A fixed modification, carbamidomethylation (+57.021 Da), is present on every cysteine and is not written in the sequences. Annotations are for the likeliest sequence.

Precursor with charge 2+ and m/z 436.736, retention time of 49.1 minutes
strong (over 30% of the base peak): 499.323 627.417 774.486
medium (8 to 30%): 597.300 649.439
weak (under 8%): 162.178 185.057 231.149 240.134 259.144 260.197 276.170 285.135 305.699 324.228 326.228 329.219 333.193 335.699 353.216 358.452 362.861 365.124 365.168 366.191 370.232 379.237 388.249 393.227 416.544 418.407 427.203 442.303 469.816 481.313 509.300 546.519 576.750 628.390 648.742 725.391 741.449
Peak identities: 259.144 [b2-NH3], 260.197 [y2], 276.170 [b2], 329.219 [y3-H3PO4], 333.193 [b3], 442.303 [y4-H3PO4], 499.323 [y5-H3PO4], 597.300 [y5], 627.417 [y6-H3PO4], 725.391 [y6]
Possible peptides:
1. FKGIS(+79.97)LK	confident
Modified residues: phosphorylation on S5
Matched intensity: 51%
Cleavages seen: 4 of 6
Measured neutral mass: 871.457 Da

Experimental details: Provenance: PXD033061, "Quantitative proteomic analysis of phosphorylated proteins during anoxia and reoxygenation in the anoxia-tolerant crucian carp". Sample: Carassius carassius. The sample was digested using trypsin. Instrument used: Q Exactive.